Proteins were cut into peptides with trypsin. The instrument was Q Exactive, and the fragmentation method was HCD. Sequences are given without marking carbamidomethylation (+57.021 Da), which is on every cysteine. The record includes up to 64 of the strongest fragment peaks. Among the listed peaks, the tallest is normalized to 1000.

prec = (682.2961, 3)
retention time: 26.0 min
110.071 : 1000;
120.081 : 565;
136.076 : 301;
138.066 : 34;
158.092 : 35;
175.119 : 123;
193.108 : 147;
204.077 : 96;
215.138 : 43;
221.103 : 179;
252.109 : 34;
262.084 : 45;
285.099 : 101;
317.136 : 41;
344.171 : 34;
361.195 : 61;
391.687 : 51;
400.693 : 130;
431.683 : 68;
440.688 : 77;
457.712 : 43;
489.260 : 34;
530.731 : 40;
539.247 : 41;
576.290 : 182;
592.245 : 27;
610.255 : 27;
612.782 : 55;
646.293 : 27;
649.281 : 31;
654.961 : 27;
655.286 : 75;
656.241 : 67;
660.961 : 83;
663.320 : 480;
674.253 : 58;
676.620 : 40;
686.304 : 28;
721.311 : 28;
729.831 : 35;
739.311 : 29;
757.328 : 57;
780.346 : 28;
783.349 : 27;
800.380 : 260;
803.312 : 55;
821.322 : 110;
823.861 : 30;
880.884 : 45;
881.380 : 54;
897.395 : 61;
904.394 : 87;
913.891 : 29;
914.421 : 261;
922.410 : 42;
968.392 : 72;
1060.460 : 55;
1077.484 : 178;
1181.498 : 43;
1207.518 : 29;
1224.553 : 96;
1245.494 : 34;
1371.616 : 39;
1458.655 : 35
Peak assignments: {"175.12": "y1", "361.20": "y2", "489.26": "y3", "576.29": "y4", "663.32": "y5", "800.38": "y6", "400.69": "y6^2+", "914.42": "y7", "457.71": "y7^2+", "1077.48": "y8", "539.25": "y8^2+", "1224.55": "y9", "612.78": "y9^2+", "1371.62": "y10", "686.30": "y10^2+", "1458.66": "y11", "729.83": "y11^2+", "780.35": "y12^2+", "823.86": "y13^2+", "880.88": "y14^2+", "285.10": "b2", "674.25": "b6", "821.32": "b7", "968.39": "b8", "1245.49": "b10", "158.09": "y1-NH3", "344.17": "y2-NH3", "646.29": "y5-NH3", "783.35": "y6-NH3", "391.69": "y6-H2O^2+", "897.40": "y7-NH3", "1060.46": "y8-NH3", "530.73": "y8-NH3^2+", "1207.52": "y9-NH3", "721.31": "y11-NH3^2+", "221.10": "b2-CH4SO", "610.26": "b6-CH4SO", "656.24": "b6-H2O", "757.33": "b7-CH4SO", "803.31": "b7-H2O", "904.39": "b8-CH4SO", "1181.50": "b10-CH4SO", "660.96": "parent-CH4SO^3+", "676.62": "parent-NH3^3+", "252.11": "int NH", "262.08": "int M[Oxidation]N", "110.07": "imm. H", "120.08": "imm. F", "136.08": "imm. Y", "881.38": "y14^2+ isotope"}
First choice: HM[Oxidation]NSTSFFYNHSSQWR (confidence 0.99)
Modified residues: oxidation on M2
Formula: C90H121N27O27S
Calculated monoisotopic mass: 2043.8646 Da
Explained intensity: 88%
Bonds covered: 14 of 15
Measured neutral mass: 2043.866 Da